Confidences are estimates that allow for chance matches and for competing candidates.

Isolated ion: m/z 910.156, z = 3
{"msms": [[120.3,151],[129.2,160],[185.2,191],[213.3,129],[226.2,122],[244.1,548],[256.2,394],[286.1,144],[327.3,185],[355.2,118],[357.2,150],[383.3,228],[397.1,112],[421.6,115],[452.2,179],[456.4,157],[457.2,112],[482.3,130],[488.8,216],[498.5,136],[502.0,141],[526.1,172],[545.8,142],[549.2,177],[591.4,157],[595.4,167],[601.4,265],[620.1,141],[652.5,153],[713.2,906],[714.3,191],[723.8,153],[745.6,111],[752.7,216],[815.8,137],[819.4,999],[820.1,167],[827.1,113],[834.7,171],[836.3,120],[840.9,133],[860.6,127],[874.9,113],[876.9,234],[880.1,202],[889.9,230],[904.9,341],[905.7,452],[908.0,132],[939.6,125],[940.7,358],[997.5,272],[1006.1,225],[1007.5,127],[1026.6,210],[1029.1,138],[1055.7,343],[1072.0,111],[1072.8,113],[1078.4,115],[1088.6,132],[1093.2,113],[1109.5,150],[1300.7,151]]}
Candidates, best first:
1. AALVTYVMAGDPDPETSLKVLEALPK - 99%
Modifications: none | Monoisotopic mass: 2727.4405 Da | Share of listed intensity explained: 37% | Cleavages seen: 11 of 25 | Protein: Tryptophan synthase alpha chain (trpA, A9VWE9) | Precursor neutral mass: 2727.446 Da | Stretches of unproven order: A1-L3, A9-G10, P12-D13, P14-A23, P25-K26
What each peak is: 226.2 (y2-H2O), 244.1 (y2), 256.2 (b3), 355.2 (b4), 357.2 (y3), 456.4 (b5), 601.4 (b6-H2O), 713.2 (y13^2), 819.4 (y15^2), 876.9 (y16^2), 940.7 (y18^2), 1006.1 (y19^2), 1055.7 (y20^2)

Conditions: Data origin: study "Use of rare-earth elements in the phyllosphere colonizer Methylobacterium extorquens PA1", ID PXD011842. The analysed material came from Methylorubrum extorquens PA1. The digesting enzyme was trypsin. MS2 spectra: HCD, acquired on Orbitrap Fusion. Fragment masses are of low resolution, good to about 0.5 m/z.